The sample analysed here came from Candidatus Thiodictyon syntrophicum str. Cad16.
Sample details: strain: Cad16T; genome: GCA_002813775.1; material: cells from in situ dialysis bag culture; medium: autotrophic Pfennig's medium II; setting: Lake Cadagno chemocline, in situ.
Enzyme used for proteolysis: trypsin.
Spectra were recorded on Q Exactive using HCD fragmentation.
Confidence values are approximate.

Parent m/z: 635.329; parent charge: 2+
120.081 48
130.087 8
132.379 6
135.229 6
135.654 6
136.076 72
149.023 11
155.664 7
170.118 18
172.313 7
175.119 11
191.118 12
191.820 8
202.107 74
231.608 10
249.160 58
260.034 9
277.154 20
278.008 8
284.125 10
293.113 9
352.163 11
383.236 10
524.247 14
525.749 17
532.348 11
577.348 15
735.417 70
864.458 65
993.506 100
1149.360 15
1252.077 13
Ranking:
* IYEESAAFALR (prob. 0.99)
Elemental formula: C58H88N14O18; Calculated mass: 1268.6401 Da; Bond coverage: 5 of 10; Organism: Candidatus Thiodictyon; Neutral mass: 1268.643 Da
Annotation:
120.081 48 immonium F
130.087 8 none
132.379 6 none
135.229 6 none
135.654 6 none
136.076 72 immonium Y
149.023 11 none
155.664 7 none
170.118 18 none
172.313 7 none
175.119 11 y1
191.118 12 none
191.820 8 none
202.107 74 none
231.608 10 none
249.160 58 a2
260.034 9 none
277.154 20 b2
278.008 8 none
284.125 10 none
293.113 9 internal YE
352.163 11 none
383.236 10 none
524.247 14 none
525.749 17 none
532.348 11 none
577.348 15 y5
735.417 70 y7
864.458 65 y8
993.506 100 y9
1149.360 15 none
1252.077 13 none